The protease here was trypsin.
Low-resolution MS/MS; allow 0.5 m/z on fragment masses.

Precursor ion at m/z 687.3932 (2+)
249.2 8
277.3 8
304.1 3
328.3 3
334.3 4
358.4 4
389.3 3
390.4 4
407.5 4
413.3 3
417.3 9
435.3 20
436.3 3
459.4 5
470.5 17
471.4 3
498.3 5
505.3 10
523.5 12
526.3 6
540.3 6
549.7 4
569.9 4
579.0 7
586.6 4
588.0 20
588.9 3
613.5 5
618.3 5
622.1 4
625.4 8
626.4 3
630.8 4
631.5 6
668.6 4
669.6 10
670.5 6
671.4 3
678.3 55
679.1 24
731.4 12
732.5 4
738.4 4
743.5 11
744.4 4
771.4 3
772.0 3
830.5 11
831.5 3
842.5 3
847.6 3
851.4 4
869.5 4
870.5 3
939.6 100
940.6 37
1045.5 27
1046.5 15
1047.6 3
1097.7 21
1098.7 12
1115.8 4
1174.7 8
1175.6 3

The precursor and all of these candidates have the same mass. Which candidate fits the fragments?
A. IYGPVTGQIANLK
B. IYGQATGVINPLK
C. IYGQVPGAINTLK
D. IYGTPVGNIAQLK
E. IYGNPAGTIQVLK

D, which is IYGTPVGNIAQLK. The number of matched b and y ions is 7 for A, 6 for B, 8 for C, 12 for D and 5 for E.

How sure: 0.99
Fragment annotation:
| m/z | ion |
|---|---|
| 249.2 | a2 |
| 277.3 | b2 |
| 334.3 | b3 |
| 417.3 | b4-18 |
| 435.3 | b4 |
| 436.3 | b4 M+1 |
| 459.4 | y4 |
| 470.5 | y9^2 |
| 631.5 | b6 |
| 678.3 | prec-18^2 |
| 743.5 | y7 |
| 744.4 | y7 M+1 |
| 842.5 | y8 |
| 939.6 | y9 |
| 940.6 | y9 M+1 |
| 1097.7 | y11 |
| 1098.7 | y11 M+1 |